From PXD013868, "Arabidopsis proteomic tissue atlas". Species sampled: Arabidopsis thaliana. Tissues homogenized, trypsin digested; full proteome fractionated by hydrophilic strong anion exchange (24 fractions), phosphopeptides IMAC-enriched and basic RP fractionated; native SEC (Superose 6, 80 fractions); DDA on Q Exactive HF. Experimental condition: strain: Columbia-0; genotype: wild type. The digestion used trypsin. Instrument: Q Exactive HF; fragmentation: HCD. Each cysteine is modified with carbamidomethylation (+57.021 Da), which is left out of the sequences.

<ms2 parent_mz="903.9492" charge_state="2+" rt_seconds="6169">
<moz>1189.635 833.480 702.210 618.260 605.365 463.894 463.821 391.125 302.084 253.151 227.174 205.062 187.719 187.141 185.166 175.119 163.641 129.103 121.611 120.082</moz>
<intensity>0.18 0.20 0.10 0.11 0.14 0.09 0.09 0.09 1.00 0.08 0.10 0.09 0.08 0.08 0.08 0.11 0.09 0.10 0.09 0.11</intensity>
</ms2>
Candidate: M[Oxidation]GDANIDIQPYLEALK
Estimated confidence: probable
Molecular formula: C79H127N19O27S
Calculated mass: 1805.8870 Da
Mass error: -1.7 ppm
Bond coverage: 3 of 15
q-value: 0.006
From protein: Protein C2-DOMAIN ABA-RELATED 10 (CAR10, Q9ZVF1)
Location: 84-99
Protein's organism: Arabidopsis thaliana
Order not fixed by the main ion series: M1-G2, D3-A4, N5-I6, D7-K16
Ions assigned:
y10	1189.635
b2	205.062
b4	391.125
y1-H2O	129.103